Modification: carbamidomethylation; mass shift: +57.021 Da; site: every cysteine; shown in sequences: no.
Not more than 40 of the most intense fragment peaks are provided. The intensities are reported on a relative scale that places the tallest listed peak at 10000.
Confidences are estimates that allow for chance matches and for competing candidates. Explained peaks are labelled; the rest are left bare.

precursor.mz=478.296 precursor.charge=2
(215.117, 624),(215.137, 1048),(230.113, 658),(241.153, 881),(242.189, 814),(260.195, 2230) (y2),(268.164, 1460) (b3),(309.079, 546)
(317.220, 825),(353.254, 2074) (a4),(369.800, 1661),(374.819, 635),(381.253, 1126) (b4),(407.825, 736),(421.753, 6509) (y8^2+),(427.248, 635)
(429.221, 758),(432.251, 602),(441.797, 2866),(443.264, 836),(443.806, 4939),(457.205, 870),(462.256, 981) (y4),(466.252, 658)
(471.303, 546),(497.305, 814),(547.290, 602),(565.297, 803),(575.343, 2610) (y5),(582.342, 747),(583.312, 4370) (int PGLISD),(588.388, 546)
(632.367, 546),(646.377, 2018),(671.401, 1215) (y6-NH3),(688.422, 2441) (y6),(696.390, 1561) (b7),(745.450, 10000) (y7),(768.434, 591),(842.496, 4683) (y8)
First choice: LPGLISDLK
How sure: 99%
Could also be: none found
Elemental formula: C44H78N10O13
Theoretical neutral mass: 954.5750 Da
Bonds covered: 6 of 8
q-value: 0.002
Protein: TIGR00282 family metallophosphoesterase (BruAb1_1707, Q57BF8)
Position in protein: 22-30
Taxon: Brucella abortus
Residues whose order the peaks leave open: S6-D7, L8-K9

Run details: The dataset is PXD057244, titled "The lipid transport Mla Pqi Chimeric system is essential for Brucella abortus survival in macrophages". Sample species: Brucella abortus. Sample details: material: cell lysate; extract: Strep-tag affinity pull-down of MpcA (MagStrep XT beads). The peptides result from digestion with trypsin. For these measurements the instrument was timsTOF Pro.